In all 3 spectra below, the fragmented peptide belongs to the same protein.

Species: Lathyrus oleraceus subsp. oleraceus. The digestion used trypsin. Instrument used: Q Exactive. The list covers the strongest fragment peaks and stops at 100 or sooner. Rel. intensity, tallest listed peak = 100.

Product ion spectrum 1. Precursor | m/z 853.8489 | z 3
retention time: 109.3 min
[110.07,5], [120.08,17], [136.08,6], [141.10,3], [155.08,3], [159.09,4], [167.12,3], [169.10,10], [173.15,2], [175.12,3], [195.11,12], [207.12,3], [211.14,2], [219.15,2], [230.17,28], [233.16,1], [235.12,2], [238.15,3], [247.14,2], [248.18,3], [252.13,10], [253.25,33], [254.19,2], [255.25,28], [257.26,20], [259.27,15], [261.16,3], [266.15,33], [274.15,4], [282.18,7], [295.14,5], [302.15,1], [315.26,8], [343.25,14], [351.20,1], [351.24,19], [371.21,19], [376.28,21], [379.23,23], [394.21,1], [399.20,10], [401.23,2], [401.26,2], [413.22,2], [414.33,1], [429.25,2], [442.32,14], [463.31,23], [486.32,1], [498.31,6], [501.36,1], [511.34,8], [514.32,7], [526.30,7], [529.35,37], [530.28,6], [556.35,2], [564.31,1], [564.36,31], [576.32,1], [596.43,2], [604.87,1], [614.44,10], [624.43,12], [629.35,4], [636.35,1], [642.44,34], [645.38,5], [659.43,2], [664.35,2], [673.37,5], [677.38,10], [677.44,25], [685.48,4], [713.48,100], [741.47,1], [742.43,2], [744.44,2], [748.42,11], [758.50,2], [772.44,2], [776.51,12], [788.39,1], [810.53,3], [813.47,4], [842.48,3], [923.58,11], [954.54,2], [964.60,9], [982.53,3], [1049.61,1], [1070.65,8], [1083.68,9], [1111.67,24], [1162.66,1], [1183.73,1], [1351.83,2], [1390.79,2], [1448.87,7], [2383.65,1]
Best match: (tmt)-IVSIAPPGFPPAIFFVLTSK(tmt)
Probability: 99%
Peak labels: 376.28: y_1 | 463.31: y_2 | 564.36: y_3 | 677.44: y_4 | 776.51: y_5 | 923.58: y_6 | 1070.65: y_7 | 1183.73: y_8 | 1351.83: y_10 | 1448.87: y_11 | 343.25: b_1 | 442.32: b_2 | 529.35: b_3 | 642.44: b_4 | 713.48: b_5 | 810.53: b_6 | 964.60: b_8 | 1111.67: b_9 | 659.43: y_4-18 | 758.50: y_5-18 | 511.34: b_3-18 | 624.43: b_4-18 | 315.26: a_1 | 414.33: a_2 | 501.36: a_3 | 614.44: a_4 | 685.48: a_5 | 1083.68: a_9 | 141.10: internal-AP-28 | 155.08: internal-PG | 167.12: internal-PP-28 | 169.10: internal-AP | 195.11: internal-PP | 219.15: internal-FV-28 | 233.16: internal-IF-28 | 247.14: internal-FV | 252.13: internal-PPG | 261.16: internal-IF | 266.15: internal-APP | 282.18: internal-IAP | 295.14: internal-FF | 302.15: internal-PGF | 379.23: internal-IAPP | 394.21: internal-FFV | 399.20: internal-PPGF | 413.22: internal-FPPA | 429.25: internal-PAIF | 526.30: internal-PPAIF | 576.32: internal-PAIFF | 673.37: internal-PPAIFF | 120.08: imm F | 230.17: tag ion
Probably mixed in: (tmt)-NGIYAPHWNINANSLLYVIR (3+, m/z 853.13): 175.12: y_1 | 401.23: b_2 | 514.32: b_3 | 677.38: b_4 | 748.42: b_5 | 982.53: b_7 | 1162.66: y_10

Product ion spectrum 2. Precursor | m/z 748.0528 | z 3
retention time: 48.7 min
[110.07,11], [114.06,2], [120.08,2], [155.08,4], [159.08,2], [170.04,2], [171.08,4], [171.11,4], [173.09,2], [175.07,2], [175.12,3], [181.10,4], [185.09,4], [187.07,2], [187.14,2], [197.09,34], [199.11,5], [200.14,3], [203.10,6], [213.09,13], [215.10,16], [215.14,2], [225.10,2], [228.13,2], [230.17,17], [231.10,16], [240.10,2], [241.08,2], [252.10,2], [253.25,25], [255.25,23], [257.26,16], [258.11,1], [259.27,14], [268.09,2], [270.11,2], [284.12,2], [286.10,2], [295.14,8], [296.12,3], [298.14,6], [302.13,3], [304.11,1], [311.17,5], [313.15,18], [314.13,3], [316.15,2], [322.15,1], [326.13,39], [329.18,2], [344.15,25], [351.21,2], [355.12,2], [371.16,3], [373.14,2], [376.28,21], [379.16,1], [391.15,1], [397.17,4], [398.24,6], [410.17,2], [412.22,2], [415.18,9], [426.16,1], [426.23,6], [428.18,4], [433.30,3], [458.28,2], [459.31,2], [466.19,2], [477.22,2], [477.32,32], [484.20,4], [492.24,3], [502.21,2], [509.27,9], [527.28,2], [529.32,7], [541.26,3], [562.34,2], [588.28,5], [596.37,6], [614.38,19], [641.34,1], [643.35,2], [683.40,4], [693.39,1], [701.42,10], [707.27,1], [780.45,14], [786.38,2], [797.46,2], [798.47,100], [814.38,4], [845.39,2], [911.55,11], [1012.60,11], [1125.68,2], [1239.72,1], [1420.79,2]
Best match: (ac)-ATEASSTDPTNITIPSHTK(tmt)
Probability: 99%
Peak labels: 376.28: y_1 | 477.32: y_2 | 614.38: y_3 | 701.42: y_4 | 351.21: y_4^2 | 798.47: y_5 | 911.55: y_6 | 1012.60: y_7 | 1125.68: y_8 | 1239.72: y_9 | 114.06: b_1 | 215.10: b_2 | 344.15: b_3 | 415.18: b_4 | 502.21: b_5 | 459.31: y_2-18 | 596.37: y_3-18 | 683.40: y_4-18 | 780.45: y_5-18 | 1420.79: y_11-17 | 197.09: b_2-18 | 326.13: b_3-18 | 397.17: b_4-18 | 484.20: b_5-18 | 316.15: a_3 | 159.08: internal-AS | 171.11: internal-PT-28 | 175.07: internal-SS | 181.10: internal-PT-18 | 185.09: internal-PS | 187.14: internal-IT-28 | 199.11: internal-PT | 200.14: internal-NI-28 | 203.10: internal-TE-28 | 213.09: internal-DP | 215.14: internal-IT | 225.10: internal-SH | 228.13: internal-NI | 231.10: internal-TE | 284.12: internal-TEA-18 | 286.10: internal-STD-18 | 295.14: internal-PTN-18 | 296.12: internal-TDP-18 | 302.13: internal-TEA | 304.11: internal-STD | 311.17: internal-TNI-18 | 313.15: internal-PTN | 314.13: internal-TDP | 322.15: internal-PSH | 329.18: internal-TNI | 391.15: internal-SSTD | 426.23: internal-PTNI | 428.18: internal-DPTN | 527.28: internal-PTNIT | 110.07: imm H | 230.17: tag ion

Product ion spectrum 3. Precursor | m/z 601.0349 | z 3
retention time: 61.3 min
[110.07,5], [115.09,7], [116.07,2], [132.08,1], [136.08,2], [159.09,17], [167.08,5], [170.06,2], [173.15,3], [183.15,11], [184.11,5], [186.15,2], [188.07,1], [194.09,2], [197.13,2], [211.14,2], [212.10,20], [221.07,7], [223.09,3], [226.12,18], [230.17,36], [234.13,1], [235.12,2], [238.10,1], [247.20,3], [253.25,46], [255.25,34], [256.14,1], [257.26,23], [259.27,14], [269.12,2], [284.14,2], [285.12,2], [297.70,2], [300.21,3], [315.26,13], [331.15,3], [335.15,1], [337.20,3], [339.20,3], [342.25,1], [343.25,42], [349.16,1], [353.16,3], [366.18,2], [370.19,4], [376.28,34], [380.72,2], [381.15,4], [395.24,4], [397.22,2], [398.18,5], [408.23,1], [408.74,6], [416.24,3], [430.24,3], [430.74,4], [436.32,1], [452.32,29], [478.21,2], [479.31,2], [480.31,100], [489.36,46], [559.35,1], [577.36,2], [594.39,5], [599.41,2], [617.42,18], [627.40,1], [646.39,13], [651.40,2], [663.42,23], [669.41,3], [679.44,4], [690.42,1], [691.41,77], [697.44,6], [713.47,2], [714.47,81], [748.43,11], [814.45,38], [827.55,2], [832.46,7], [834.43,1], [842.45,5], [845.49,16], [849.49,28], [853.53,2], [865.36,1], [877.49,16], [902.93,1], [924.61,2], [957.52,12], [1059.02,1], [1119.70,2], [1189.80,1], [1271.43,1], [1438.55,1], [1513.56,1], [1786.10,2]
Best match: (tmt)-LHPNWPIPQLK(tmt)
Probability: 99%
Peak labels: 376.28: y_1 | 489.36: y_2 | 617.42: y_3 | 714.47: y_4 | 827.55: y_5 | 924.61: y_6 | 343.25: b_1 | 480.31: b_2 | 577.36: b_3 | 691.41: b_4 | 877.49: b_5 | 599.41: y_3-18 | 697.44: y_4-17 | 559.35: b_3-18 | 337.20: b_4-18^2 | 430.24: b_5-18^2 | 430.74: b_5-17^2 | 957.52: b_6-17 | 315.26: a_1 | 452.32: a_2 | 663.42: a_4 | 849.49: a_5 | 183.15: internal-PI-28 | 184.11: internal-PN-28 | 211.14: internal-PI | 212.10: internal-PN | 226.12: internal-PQ | 235.12: internal-HP | 256.14: internal-WP-28 | 284.14: internal-WP | 339.20: internal-IPQ | 349.16: internal-HPN | 397.22: internal-WPI | 398.18: internal-PNW | 110.07: imm H | 159.09: imm W | 230.17: tag ion

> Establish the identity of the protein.
Enoyl reductase (ER) domain-containing protein (KIW84_012628, A0A9D5BI80, Pisum sativum).

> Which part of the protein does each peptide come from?
ATEASSTDPTNITIPSHTK (2-20), LHPNWPIPQLK (36-46), IVSIAPPGFPPAIFFVLTSK (256-275).

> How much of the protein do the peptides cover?
50 of its 328 residues (15%).